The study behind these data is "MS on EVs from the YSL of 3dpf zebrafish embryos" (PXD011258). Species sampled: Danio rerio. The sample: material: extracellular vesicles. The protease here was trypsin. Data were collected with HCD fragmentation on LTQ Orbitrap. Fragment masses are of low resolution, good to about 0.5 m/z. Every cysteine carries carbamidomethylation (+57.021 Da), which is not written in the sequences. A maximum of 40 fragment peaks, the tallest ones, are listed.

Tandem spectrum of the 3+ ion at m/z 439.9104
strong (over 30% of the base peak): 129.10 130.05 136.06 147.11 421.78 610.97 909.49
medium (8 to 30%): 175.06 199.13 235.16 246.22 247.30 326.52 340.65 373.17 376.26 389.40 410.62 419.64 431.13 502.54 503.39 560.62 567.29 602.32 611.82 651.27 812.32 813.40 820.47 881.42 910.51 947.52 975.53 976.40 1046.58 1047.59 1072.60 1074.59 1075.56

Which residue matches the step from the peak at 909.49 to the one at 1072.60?
For a gap of 163.11, the match is tyrosine (Y), with residue mass 163.06.

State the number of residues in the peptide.
The peptide is 12 residues long.

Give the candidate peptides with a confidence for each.
PTDRPLASAYVK
Certainty: 99%

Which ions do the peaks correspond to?
147.11 -> y1 | 246.22 -> y2 | 560.62 -> y10^2 | 610.97 -> y11^2 | 199.13 -> b2 | 340.65 -> b6^2 | 419.64 -> b8^2 | 909.49 -> b9 | 1072.60 -> b10 | 129.10 -> y1-H2O | 130.05 -> y1-NH3 | 820.47 -> b8-H2O | 376.26 -> y7^2 or b7^2 | 567.29 -> y5 or b5 | 136.06 -> Imm-Y | 910.51 -> b9+i

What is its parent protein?
Vitellogenin 7 precursor (vtg7, A3KMS4), residues 721 to 732.